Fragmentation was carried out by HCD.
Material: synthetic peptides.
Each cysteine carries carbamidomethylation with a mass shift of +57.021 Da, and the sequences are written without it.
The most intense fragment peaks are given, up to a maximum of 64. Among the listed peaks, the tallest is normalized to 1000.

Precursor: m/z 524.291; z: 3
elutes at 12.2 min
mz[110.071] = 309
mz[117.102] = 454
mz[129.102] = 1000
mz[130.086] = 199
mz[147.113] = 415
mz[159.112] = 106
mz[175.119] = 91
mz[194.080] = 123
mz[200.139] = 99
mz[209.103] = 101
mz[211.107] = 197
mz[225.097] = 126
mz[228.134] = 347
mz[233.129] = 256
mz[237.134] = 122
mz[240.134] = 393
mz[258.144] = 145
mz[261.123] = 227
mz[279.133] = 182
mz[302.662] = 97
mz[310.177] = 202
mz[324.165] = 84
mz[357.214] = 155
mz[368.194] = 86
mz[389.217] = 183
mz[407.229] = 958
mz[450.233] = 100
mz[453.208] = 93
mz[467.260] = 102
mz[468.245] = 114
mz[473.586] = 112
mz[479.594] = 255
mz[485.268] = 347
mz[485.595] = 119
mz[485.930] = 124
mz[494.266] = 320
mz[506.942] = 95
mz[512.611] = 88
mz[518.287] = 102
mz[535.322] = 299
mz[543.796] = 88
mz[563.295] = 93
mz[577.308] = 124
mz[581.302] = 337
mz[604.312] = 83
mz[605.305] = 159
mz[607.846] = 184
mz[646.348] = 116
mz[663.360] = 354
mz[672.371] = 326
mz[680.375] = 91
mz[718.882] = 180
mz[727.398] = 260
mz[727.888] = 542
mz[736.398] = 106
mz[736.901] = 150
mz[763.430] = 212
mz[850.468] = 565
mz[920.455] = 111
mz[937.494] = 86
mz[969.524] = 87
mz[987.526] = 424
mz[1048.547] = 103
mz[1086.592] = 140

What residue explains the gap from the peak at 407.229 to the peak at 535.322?
The match is lysine (K): gap 128.093, residue mass 128.095.

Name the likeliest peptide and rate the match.
VQEKVHSVEKPYK
Confidence: 99%
Alternative assignments: nothing close

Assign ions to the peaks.
immonium H (110.071), y1-18 (129.102), y1-17 (130.086), y1 (147.113), a2 (200.139), b2-17 (211.107), internal-HS (225.097), b2 (228.134), internal-PY-28 (233.129), internal-VH (237.134), internal-EK-18 (240.134), internal-EK (258.144), internal-PY (261.123), y2 (310.177), internal-VHS (324.165), internal-EKV (357.214), y3-18 (389.217), y3 (407.229), internal-HSVE (453.208), b4-18 (467.260), b4-17 (468.245), b4 (485.268), y8^2 (494.266), prec-18^3 (518.287), y4 (535.322), y9^2 (543.796), y10^2 (607.846), y11-18^2 (663.360), y11^2 (672.371), y12-18^2 (727.398), y12-17^2 (727.888), y12^2 (736.398), y12^2 M+1 (736.901), y6 (763.430), y7 (850.468), y8-18 (969.524), y8 (987.526), y9 (1086.592)

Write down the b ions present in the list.
b2 and b4.